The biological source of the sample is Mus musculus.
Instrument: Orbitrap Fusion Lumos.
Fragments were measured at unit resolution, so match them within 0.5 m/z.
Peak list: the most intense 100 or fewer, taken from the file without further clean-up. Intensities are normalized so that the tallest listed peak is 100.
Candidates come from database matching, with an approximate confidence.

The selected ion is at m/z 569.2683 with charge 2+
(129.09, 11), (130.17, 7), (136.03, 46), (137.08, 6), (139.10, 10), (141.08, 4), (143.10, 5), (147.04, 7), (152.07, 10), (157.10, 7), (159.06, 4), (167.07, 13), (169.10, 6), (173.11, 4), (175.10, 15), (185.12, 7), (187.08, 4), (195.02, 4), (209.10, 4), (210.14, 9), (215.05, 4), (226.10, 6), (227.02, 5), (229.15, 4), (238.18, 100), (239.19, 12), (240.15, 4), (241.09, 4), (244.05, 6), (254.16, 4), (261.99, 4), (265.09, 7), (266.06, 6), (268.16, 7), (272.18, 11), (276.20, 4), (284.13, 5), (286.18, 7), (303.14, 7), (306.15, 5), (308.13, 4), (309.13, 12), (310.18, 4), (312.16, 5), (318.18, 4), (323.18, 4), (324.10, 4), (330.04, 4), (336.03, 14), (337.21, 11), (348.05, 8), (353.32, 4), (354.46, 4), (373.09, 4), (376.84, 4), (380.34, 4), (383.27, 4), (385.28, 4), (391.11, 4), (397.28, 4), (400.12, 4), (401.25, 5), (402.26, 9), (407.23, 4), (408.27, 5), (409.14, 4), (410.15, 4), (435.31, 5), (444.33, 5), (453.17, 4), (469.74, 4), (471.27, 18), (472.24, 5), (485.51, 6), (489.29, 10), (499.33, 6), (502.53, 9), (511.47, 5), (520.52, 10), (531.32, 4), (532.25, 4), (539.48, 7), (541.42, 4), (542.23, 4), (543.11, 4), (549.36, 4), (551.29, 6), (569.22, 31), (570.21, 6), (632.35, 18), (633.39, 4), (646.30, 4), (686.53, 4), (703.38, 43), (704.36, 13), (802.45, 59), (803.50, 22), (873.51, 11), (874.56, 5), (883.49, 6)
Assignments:
| m/z | ion |
|---|---|
| 175.10 | y1 +R |
| 303.14 | y2 +Q |
| 402.26 | y3 +V |
| 531.32 | y4 +E |
| 632.35 | y5 +T |
| 703.38 | y6 +A |
| 802.45 | y7 +V |
| 873.51 | y8 +A |
| 265.09 | b2 +S[Phospho]P |
| 336.03 | b3 +A |
| 157.10 | y1-H2O |
| 286.18 | y2-NH3 |
| 385.28 | y3-NH3 |
| 167.07 | b2-H3PO4 |
| 238.18 | b3-H3PO4 |
| 318.18 | b3-H2O |
| 408.27 | b5-H3PO4 |
| 308.13 | a3 |
| 407.23 | a4 |
| 520.52 | precursor-H3PO4++ |
| 633.39 | y5 iso1 |
| 704.36 | y6 iso1 |
| 803.50 | y7 iso1 |
| 874.56 | y8 iso1 |
ID: S[Phospho]PAVATEVQR (99%)
Mods: phosphorylation on S1
Elemental formula: C44H77N14O19P
Error: -0.6 ppm
Intensity explained: 44%
Bond coverage: 8 of 9